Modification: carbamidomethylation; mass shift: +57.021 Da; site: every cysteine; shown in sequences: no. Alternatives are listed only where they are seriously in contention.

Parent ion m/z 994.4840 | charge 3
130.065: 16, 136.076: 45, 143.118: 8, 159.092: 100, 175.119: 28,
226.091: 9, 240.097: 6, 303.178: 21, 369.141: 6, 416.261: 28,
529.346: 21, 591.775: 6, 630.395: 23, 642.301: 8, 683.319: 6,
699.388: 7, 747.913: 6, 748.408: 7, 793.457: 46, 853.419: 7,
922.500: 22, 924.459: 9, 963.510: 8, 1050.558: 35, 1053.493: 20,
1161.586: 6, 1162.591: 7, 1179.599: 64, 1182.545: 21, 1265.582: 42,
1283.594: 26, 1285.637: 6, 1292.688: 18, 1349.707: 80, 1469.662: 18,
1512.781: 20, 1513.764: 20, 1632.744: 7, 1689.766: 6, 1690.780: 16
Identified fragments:
136.076,Y immonium
159.092,W immonium
175.119,y1
303.178,y2
416.261,y3
529.346,y4
591.775,b11++
630.395,y5
642.301,b12++
683.319,b6
793.457,y6
853.419,b8
922.500,y7
924.459,b9
1050.558,y8
1053.493,b10
1161.586,y9-H2O
1162.591,y9-H2O iso1
1179.599,y9
1182.545,b11
1265.582,b12-H2O
1283.594,b12
1292.688,y10
1349.707,y11
1469.662,b13
1512.781,y12
1632.744,b14
1689.766,b15
Possible sequences: {"VFSHPDVAAEETWYGIEQEYTLLQR": 0.99}
Matched intensity: 87% | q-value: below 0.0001 | Measured neutral mass: 2980.430 Da | Order not fixed by the main ion series: V1-D6, V7-A8

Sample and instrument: In terms of species, the sample is from Solanum lycopersicum. Stamens ground, lysed in SDT buffer, FASP tryptic digestion, nano-UPLC coupled to Q Exactive Plus orbitrap mass spectrometer. Conditions of this sample: strain: Micro-Tom; material: stamens from 10 mm floral buds. Enzyme: trypsin.